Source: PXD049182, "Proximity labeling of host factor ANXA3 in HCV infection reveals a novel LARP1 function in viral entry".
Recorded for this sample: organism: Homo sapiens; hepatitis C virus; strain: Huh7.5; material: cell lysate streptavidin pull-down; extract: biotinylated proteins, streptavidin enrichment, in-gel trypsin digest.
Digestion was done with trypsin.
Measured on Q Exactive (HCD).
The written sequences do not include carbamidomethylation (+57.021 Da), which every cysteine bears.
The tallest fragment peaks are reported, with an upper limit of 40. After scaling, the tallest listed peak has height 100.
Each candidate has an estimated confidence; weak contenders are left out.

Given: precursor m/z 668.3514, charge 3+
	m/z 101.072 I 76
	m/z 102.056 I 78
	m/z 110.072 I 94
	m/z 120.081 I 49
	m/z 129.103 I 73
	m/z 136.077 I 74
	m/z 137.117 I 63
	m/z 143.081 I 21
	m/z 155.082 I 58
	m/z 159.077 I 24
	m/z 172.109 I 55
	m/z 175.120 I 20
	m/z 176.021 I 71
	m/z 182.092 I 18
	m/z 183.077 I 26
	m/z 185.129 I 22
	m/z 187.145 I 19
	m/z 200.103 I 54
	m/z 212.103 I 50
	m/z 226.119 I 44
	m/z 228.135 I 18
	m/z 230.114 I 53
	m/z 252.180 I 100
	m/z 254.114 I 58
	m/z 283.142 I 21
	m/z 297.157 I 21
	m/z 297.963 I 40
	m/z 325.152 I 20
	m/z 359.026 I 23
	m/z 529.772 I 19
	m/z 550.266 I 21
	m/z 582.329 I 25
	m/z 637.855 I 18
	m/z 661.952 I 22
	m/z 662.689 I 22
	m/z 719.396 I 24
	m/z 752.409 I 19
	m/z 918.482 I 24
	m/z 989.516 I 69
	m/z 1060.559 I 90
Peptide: QAAASATQTIAAAQHAASTPK[+8.0142] - 90%
Elemental formula: C77[13C]6H139N25[15N]2O30
Calculated mass: 2002.0323 Da
Error: +0.0 ppm
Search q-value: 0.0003
Protein: Talin-1 (TLN1, Q9Y490)
Neutral mass: 2002.032 Da
Residues the ladder does not order: Q1-A2, A3-A6, T7-Q8, T9-I10, A13-Q14, A16-T19, P20-K21
Annotation: 101.072 a1; 110.072 imm(H); 137.117 y1-H2O; 143.081 AA internal; 159.077 AS internal; 172.109 a2; 182.092 b2-H2O; 183.077 b2-NH3; 185.129 IA internal; 200.103 b2; 212.103 TQ-H2O internal; 230.114 TQ internal; 252.180 y2; 254.114 b3-NH3; 325.152 b4-NH3; 582.329 y6; 637.855 y13^2; 662.689 prec-NH3^3; 719.396 y7; 752.409 y15^2; 918.482 y9; 989.516 y10; 1060.559 y11